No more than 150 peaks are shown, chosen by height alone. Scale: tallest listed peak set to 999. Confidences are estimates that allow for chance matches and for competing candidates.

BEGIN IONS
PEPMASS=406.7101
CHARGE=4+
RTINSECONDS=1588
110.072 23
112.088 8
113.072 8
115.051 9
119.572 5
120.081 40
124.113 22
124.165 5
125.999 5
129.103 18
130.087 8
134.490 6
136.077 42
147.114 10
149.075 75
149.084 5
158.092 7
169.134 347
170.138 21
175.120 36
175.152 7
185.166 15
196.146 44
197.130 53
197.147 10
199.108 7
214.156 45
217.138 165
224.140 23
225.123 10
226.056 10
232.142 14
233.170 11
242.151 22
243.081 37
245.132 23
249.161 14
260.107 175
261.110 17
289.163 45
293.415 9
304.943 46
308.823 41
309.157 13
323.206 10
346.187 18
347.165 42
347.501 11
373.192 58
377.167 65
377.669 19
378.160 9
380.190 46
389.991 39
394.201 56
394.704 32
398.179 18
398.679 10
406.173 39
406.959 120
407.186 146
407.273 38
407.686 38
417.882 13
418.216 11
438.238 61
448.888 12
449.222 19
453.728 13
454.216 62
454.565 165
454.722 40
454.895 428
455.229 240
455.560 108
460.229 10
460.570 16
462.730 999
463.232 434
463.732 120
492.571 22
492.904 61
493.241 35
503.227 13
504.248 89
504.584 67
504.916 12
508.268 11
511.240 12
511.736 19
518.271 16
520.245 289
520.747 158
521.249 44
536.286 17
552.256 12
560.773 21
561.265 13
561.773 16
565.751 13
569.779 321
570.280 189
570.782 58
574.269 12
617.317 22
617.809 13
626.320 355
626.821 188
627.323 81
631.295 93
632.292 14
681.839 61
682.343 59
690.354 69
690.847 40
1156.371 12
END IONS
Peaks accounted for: 175.120 y1, 232.142 y2, 289.163 y3, 346.187 y4, 460.229 y6, 574.269 y8, 631.295 y9, 394.201 y10++, 462.730 y11++, 308.823 y11+++, 520.245 y12++, 347.165 y12+++, 569.779 y13++, 380.190 y13+++, 626.320 y14++, 417.882 y14+++, 690.354 y15++, 460.570 y15+++, 504.248 y16+++, 245.132 b2, 373.192 b3, 158.092 y1-NH3, 454.216 y11-NH3++, 511.240 y12-H2O++, 511.736 y12-NH3++, 560.773 y13-H2O++, 561.265 y13-NH3++, 617.317 y14-H2O++, 617.809 y14-NH3++, 681.839 y15-NH3++, 217.138 a2, 115.051 int. GG, 214.156 int. QL-CO, 242.151 int. QL, 260.107 int. MQ, 508.268 int. VDHR, 110.072 Imm-H, 112.088 Imm-R-NH3, 261.110 int. MQ 13C, 309.157 y11+++ 13C, 347.501 y12+++ 13C, 394.704 y10++ 13C, 418.216 y14+++ 13C, 454.722 y11-NH3++ 13C, 463.232 y11++ 13C, 463.732 y11++ 13C2, 504.584 y16+++ 13C, 504.916 y16+++ 13C2, 520.747 y12++ 13C, 521.249 y12++ 13C2, 570.280 y13++ 13C, 570.782 y13++ 13C2, 626.821 y14++ 13C, 627.323 y14++ 13C2, 682.343 y15-NH3++ 13C
Rank 1: LMQLVDHRGGGGGGGGR
Est. probability: 99%
Lower-ranked matches: n/a
Chemical formula: C65H110N26O21S; Precursor mass error: +3.3 ppm; Bond coverage: 14 of 16

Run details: Sample from Homo sapiens. Digested with trypsin. Peptides were fragmented with HCD.